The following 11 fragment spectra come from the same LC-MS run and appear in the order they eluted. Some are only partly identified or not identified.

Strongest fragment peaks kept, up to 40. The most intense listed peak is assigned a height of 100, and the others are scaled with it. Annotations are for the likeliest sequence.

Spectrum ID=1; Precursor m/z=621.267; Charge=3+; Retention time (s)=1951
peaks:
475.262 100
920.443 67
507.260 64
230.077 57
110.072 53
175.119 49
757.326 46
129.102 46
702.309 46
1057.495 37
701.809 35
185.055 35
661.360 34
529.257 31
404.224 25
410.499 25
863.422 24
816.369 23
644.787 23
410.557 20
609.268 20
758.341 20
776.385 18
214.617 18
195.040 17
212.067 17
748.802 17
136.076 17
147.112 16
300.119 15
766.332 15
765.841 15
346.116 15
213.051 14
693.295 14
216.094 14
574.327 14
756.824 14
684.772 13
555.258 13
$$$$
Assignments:
y1+ +R 175.119
y4+ +SAA 404.224
y5+ +A 475.262
y6+ +V 574.327
y7+ +S 661.360
y8+ +D 776.385
y9+ +S 863.422
y10+ +G 920.443
y11+ +H 1057.495
y11++ 529.257
y12++ +C(cam) 609.268
y13++ +A 644.787
y14++ +N 701.809
y15++ +Q 765.841
y16++ +T 816.369
b2+ +DN 230.077
y14-NH3++ 693.295
y15-H2O++ 756.824
y15-NH3++ 757.326
b2-H2O+ 212.067
b2-NH3+ 213.051
b13-H2O++ 684.772
internal NAC(cam) 346.116
imm H 110.072
y14++ M+1 702.309
Best candidate: DNTQNAC(cam)HGSDSVASAAR with an M+1 precursor
How sure: 0.98
Alternatives: none
Chemical formula: C70H113N27O31S | Order taken from the database: D1-N2, S15-A17

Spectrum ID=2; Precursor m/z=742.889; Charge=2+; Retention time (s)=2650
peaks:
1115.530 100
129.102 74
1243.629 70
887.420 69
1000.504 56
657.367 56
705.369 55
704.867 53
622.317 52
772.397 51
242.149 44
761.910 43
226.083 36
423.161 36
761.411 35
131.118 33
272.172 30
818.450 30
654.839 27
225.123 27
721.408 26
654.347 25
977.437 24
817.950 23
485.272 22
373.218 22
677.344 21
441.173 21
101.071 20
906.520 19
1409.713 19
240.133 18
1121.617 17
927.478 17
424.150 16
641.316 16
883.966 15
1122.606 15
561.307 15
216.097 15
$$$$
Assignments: none made
Best candidate: no confident match

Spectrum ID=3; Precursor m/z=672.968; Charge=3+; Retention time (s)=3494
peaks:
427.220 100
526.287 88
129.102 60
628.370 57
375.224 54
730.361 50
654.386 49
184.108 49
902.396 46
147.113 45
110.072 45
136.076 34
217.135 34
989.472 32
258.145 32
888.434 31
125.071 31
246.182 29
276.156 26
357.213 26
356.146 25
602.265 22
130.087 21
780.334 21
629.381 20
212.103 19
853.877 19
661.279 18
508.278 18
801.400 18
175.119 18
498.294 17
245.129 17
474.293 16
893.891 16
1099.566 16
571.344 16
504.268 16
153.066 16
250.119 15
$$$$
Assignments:
y1+ +K 147.113
y2+ +E 276.156
y3+ +V 375.224
y4+ +E 504.268
y6+ +PE 730.361
y7+ +A 801.400
y8+ +S 888.434
y9+ +T 989.472
y14++ 780.334
y15++ +F 853.877
y16++ +P 902.396
b2+ +NP 212.103
y1-H2O+ 129.102
y1-NH3+ 130.087
y2-H2O+ 258.145
y3-H2O+ 357.213
y16-NH3++ 893.891
a2+ 184.108
internal PF-CO 217.135
internal PF 245.129
internal PEE 356.146
imm H 110.072
Best candidate: NPPFC(cam)DGTHTSAPEEVEK with an M+2 precursor
How sure: 0.99
Alternatives: none
Chemical formula: C85H127N23O32S | Order taken from the database: N1-P2, C5-H9, P13-E14

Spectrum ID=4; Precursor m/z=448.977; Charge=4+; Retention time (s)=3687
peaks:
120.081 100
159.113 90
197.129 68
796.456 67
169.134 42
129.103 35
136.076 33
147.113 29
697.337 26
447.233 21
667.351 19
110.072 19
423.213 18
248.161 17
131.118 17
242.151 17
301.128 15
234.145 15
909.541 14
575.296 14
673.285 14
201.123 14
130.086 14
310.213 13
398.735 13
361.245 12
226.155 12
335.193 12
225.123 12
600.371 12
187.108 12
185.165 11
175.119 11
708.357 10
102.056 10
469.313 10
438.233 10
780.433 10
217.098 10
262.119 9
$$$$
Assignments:
y1+ +K 147.113
y3+ +YQ 438.233
y4+ +H 575.296
b2+ +SV 187.108
y1-H2O+ 129.103
y1-NH3+ 130.086
a2+ 159.113
imm E 102.056
imm H 110.072
imm F 120.081
imm Y 136.076
Best candidate: SVFNEEDGKLVHYQK
How sure: 0.85
Alternatives: other, 0.15
Chemical formula: C80H121N21O26 | Order taken from the database: S1-V2, F3-V11, Y13-Q14

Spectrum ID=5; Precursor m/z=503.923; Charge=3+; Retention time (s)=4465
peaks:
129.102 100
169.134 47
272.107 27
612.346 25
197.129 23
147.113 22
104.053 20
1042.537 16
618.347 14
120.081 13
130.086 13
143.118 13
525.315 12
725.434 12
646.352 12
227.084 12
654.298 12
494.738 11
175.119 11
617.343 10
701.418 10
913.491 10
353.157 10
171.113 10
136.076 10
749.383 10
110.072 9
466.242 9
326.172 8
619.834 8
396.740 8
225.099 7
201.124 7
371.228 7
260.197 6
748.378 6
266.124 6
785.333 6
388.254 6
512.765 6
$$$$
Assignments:
y1+ +K 147.113
y2+ +L 260.197
y3+ +Q 388.254
y4+ +H 525.315
y5+ +S 612.346
y6+ +L 725.434
y8+ +GM 913.491
y9+ +E 1042.537
y11++ +PV 619.834
b2+ +C(pyrocam)K 272.107
b6+ 654.298
b7+ +M 785.333
y1-H2O+ 129.102
y1-NH3+ 130.086
y3-NH3+ 371.228
y9-H2O++ 512.765
internal PVE 326.172
internal SHQ 353.157
internal LSHQ 466.242
imm M 104.053
imm H 110.072
Best candidate: C(pyrocam)KPVEGMLSHQLK
How sure: 0.75
Alternatives: other, 0.25

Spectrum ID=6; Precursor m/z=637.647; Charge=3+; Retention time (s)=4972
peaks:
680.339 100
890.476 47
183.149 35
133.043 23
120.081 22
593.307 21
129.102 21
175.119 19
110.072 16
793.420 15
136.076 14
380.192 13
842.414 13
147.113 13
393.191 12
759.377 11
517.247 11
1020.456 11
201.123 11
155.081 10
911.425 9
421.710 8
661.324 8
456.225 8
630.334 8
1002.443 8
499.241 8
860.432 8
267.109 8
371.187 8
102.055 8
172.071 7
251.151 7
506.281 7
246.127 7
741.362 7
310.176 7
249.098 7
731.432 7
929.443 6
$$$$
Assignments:
y1+ +R 175.119
y3+ +MS 393.191
y5+ +SI 593.307
y6+ +S 680.339
y7+ +I 793.420
y8+ +P 890.476
b2+ +EH 267.109
b3+ +I 380.192
b4+ +H 517.247
b5+ +L 630.334
b6+ +E 759.377
b7+ +T 860.432
b8+ +C(cam) 1020.456
b2-H2O+ 249.098
b4-H2O+ 499.241
b6-H2O+ 741.362
b6-H2O++ 371.187
b7-H2O+ 842.414
b7-H2O++ 421.710
b8-H2O+ 1002.443
a1+ 102.055
internal IS 201.123
internal HI 251.151
imm H 110.072
imm C(cam) 133.043
Best candidate: EHIHLETC(cam)PISSIMSR with an M+1 precursor
How sure: 0.99
Alternatives: none
Chemical formula: C80H132N24O26S2 | Order taken from the database: E1-H2, S12-I13, M14-S15

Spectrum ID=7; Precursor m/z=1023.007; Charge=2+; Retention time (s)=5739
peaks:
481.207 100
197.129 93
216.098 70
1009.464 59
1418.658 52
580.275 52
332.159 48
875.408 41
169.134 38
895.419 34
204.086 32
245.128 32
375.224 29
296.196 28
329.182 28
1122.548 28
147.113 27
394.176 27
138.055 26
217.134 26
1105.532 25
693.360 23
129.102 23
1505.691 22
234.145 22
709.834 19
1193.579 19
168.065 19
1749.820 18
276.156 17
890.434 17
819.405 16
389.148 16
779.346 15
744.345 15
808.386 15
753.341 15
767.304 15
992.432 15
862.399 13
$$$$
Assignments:
y1+ +K 147.113
y2+ +E 276.156
y3+ +V 375.224
y7+ 819.405
y8+ +A 890.434
y10+ +TN 1105.532
y13+ +PTD 1418.658
y13++ 709.834
y14+ +S 1505.691
y14++ 753.341
y16+ +PF 1749.820
y16++ 875.408
b2+ +VP 197.129
b3+ +V 296.196
y1-H2O+ 129.102
y14-H2O++ 744.345
a2+ 169.134
internal PFS 332.159
Best candidate: VPVPFSPTDTNAC(cam)NGIVEK
How sure: 0.99
Alternatives: none
Chemical formula: C89H141N23O30S | Order taken from the database: V1-P2, P4-F5, P7-D9, T10-N11, C13-I16

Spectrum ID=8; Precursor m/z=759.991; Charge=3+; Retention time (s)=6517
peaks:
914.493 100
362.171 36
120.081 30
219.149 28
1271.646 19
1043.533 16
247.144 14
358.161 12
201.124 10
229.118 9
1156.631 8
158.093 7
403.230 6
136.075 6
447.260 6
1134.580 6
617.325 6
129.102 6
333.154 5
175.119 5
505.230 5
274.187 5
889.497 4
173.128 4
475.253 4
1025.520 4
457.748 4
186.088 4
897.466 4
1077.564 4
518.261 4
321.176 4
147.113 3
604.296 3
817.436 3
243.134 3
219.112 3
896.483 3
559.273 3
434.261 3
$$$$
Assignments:
y1+ +K 147.113
b2+ +NA 186.088
b3+ +F 333.154
y1-H2O+ 129.102
a2+ 158.093
imm F 120.081
imm Y 136.075
Best candidate: NAFAMFDADNTGHISEDYMK with an M+1 precursor
How sure: 0.25
Alternatives: other, 0.75

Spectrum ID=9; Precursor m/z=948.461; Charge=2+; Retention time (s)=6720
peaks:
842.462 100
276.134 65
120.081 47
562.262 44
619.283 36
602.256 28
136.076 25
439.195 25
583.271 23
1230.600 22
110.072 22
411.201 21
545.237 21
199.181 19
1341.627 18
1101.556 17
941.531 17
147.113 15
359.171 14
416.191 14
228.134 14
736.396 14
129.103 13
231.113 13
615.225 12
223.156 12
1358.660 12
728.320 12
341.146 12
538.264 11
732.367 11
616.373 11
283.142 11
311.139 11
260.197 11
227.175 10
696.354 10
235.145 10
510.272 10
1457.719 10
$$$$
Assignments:
y1+ +K 147.113
y2+ +L 260.197
y5+ +NLE 616.373
y7+ +PE 842.462
y8+ +V 941.531
y9+ +C(cam) 1101.556
y10+ +E 1230.600
y11+ +Q 1358.660
y12+ +V 1457.719
b3+ +GAF 276.134
b4+ +Y 439.195
b5+ +V 538.264
y1-H2O+ 129.103
y11-NH3+ 1341.627
a4+ 411.201
a5+ 510.272
internal VQ 228.134
internal FY-CO 283.142
internal FY 311.139
internal PEN 341.146
internal PENLE 583.271
internal PENLEL 696.354
imm F 120.081
imm Y 136.076
Best candidate: GAFYVQEC(cam)VPENLELK
How sure: 0.99
Alternatives: none
Chemical formula: C85H130N20O27S | Order taken from the database: G1-F3, P10-E11, N12-E14

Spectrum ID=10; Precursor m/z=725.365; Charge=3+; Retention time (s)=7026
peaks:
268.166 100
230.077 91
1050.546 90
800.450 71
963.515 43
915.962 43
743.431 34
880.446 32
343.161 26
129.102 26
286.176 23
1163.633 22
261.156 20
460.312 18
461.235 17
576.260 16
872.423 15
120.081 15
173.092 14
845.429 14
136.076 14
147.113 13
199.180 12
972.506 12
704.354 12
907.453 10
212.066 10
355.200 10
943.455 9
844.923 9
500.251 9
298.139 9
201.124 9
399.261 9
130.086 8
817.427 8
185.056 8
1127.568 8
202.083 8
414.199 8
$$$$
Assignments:
y1+ +K 147.113
y2+ +N 261.156
y4+ +AE 461.235
y5+ +D 576.260
y6+ +K 704.354
y15++ 844.923
y16++ +A 880.446
y17++ +A 915.962
y18++ +L 972.506
b2+ +DN 230.077
b3+ +L 343.161
b4+ +A 414.199
y1-H2O+ 129.102
y1-NH3+ 130.086
y17-NH3++ 907.453
b2-H2O+ 212.066
a2+ 202.083
y15++ M+1 845.429
Best candidate: DNLAAALRDTEDALKDAENK with an M+1 precursor
How sure: 0.99
Alternatives: none
Chemical formula: C89H149N27O36 | Order taken from the database: D1-N2, A6-L14, A17-E18

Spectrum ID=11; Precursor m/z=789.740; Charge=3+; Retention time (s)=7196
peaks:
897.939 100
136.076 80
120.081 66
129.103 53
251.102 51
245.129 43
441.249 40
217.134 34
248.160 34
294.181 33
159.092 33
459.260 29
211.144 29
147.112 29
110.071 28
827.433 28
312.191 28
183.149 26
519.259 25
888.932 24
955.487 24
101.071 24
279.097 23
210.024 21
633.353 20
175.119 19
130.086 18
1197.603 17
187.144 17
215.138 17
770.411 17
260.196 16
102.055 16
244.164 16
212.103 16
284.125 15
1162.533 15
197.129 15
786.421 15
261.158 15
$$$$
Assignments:
y1+ +K 147.112
y2+ +T 248.160
y6+ 633.353
y7+ +H 770.411
y8+ +G 827.433
y9+ +Q 955.487
y11+ +EL 1197.603
y16++ 897.939
b2+ +FP 245.129
b4+ +LT 459.260
y1-H2O+ 129.103
y1-NH3+ 130.086
y16-H2O++ 888.932
b4-H2O+ 441.249
a2+ 217.134
internal PL-CO 183.149
internal LT-CO 187.144
internal LT-H2O 197.129
internal PL 211.144
internal LT 215.138
internal PGE 284.125
internal PLT-H2O 294.181
internal PLT 312.191
imm Q 101.071
imm E 102.055
imm H 110.071
imm F 120.081
imm W 159.092
Best candidate: FPLTIPGEWQELQGHGSQITK with an M+1 precursor
How sure: 0.99
Alternatives: none
Chemical formula: C108H164N28O32 | Order taken from the database: F1-P2, L3-T4, P6-Q10, E11-L12, G16-I19

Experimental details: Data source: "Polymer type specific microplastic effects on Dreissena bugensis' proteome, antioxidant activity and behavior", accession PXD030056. The sample was obtained from Dreissena rostriformis bugensis. Quagga mussels (Dreissena bugensis) were exposed for nine days to microplastic particles of polyamide, polyethylene terephthalate, polystyrene or polylactic acid, or to ground mussel shell as a natural particle control. Behaviour, antioxidant enzyme activity and the digestive gland proteome were compared between exposure groups. Cleavage enzyme: trypsin. Which instrument? Q Exactive HF-X.